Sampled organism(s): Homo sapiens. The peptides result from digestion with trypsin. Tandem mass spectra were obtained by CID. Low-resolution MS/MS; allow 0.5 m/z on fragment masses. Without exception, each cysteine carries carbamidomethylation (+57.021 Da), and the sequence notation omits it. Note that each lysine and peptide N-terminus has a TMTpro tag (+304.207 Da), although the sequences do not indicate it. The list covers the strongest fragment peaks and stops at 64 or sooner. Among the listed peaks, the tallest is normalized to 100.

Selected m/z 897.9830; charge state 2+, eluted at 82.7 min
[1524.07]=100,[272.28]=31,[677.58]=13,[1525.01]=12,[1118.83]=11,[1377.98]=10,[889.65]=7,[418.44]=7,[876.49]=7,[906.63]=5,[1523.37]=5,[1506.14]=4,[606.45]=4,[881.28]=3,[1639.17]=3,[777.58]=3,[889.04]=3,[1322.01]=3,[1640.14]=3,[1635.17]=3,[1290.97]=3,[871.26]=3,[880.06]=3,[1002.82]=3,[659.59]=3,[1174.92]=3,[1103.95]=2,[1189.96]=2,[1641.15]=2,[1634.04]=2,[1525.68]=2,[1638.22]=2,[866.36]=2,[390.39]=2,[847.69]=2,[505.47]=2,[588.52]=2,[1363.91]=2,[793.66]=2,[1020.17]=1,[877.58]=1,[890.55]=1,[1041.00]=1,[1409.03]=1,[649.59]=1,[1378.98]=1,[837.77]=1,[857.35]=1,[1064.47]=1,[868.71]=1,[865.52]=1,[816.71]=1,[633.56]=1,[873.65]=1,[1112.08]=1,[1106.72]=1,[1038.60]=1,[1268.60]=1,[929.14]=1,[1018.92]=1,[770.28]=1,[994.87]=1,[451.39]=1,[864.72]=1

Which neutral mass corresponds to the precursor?
Neutral mass = 2 × (m/z − 1.00728) = 1793.951 Da.

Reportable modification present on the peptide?
No modifications to list.

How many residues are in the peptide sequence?
14 residues in total.

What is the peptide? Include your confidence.
LSTAPDLTAFSDPR - secure

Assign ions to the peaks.
| m/z | ion |
|---|---|
| 272.28 | y2+ |
| 418.44 | b1+ |
| 606.45 | b3+ |
| 659.59 | b4-H2O+ |
| 677.58 | b4+ |
| 889.04 | p-H2O++ |
| 906.63 | y8+ |
| 1002.82 | b7+ |
| 1103.95 | b8+ |
| 1118.83 | y10+ |
| 1174.92 | b9+ |
| 1189.96 | y11+ |
| 1290.97 | y12+ |
| 1322.01 | b10+ |
| 1377.98 | y13+ |
| 1378.98 | y13+ 13C |
| 1524.07 | b12+ |
| 1525.01 | b12+ 13C |

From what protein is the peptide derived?
Runt-related transcription factor 1 (RUNX1, Q01196), residues 294 to 307.

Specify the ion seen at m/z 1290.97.
The peak at m/z 1290.97 is y12+: the last 12 residues (TAPDLTAFSDPR), charge 1+.

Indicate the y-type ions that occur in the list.
y2, y8, y10, y11, y12 and y13.